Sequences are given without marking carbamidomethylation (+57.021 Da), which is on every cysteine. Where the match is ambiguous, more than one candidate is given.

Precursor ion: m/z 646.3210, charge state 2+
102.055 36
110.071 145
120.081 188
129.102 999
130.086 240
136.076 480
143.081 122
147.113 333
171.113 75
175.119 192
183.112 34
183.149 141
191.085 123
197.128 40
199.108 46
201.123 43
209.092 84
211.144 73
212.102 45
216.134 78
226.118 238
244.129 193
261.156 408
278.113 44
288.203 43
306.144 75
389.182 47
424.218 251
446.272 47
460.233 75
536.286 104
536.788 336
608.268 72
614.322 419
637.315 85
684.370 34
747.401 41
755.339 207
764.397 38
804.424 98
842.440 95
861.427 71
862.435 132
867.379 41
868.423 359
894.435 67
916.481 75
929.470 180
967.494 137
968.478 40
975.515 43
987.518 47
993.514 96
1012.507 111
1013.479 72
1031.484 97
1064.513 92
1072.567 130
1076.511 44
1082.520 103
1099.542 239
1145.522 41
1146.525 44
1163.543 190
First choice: KSM[+15.9949]SGTFLYNK
Match confidence: 0.99
Also possible: -
Elemental formula: C57H90N14O18S | Monoisotopic mass: 1290.6278 Da | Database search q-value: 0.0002 | Precursor neutral mass: 1290.627 Da | Order not fixed by the main ion series: G5-T6
What each peak is:
y1-H2O 129.102
imm Y 136.076
parent-CH4SO 2+ 614.322
y2 261.156
b8 868.423
y1 147.113
y3 424.218
y1-NH3 130.086
y10-CH4SO 1099.542
b7 755.339
y2-NH3 244.129
y10 1163.543
imm F 120.081
y8 929.470
b9-CH4SO 967.494
y9-CH4SO 1012.507
b8-CH4SO 804.424
b9 1031.484
y7 842.440
parent-H2O 2+ 637.315
b2 216.134
internal GTF 306.144
b9-H2O 1013.479
b6 608.268
b2-NH3 199.108
b10 M+1 1146.525
y9 1076.511
internal YN 278.113
b10 1145.522
y5 684.370

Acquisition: Conditions of this sample: organism: microbial mat metagenome (Epsilon- and Gammaproteobacteria); material: filamentous microbial biofilm; setting: shallow-water marine gas vent, about 3 m depth; extract: total protein, Laemmli buffer and urea, in-gel trypsin digest; method: label-free nanoLC-MS/MS, C18, Q Exactive HF, data-dependent acquisition. Digestion of the proteins employed trypsin.